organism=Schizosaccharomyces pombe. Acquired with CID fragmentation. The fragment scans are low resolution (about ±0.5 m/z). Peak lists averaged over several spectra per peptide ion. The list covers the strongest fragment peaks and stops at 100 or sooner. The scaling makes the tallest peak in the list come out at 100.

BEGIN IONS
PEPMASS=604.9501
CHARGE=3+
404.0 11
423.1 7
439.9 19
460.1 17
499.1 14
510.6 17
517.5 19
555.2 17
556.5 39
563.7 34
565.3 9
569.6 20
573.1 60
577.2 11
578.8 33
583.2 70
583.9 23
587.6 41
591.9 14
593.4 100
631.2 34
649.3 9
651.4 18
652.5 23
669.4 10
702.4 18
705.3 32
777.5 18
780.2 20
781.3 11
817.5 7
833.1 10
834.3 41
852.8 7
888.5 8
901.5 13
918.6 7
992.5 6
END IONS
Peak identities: y3 at 404.0 | y8^2+ at 460.1 | y4 at 517.5 | b10^2+ at 556.5 | b5-NH3 at 565.3 | y10^2+ at 573.1 | b11^2+ at 591.9 | y5 at 631.2 | b6-H2O at 651.4 | b6 at 669.4 | y6 at 702.4 | b13^2+ at 705.3 | y7 at 817.5 | b15^2+ at 834.3 | y8 at 918.6
Suggested sequence: QNPQNSPETDANLQEK
Probability: 0.90
Modifications: none
Calculated mass: 1811.8286 Da
Matched intensity: 39%
Bonds covered: 8 of 15
Protein: Translation initiation factor eIF2B subunit delta (tif224, Q09924)
Residues: 97-112
Taxon: Schizosaccharomyces pombe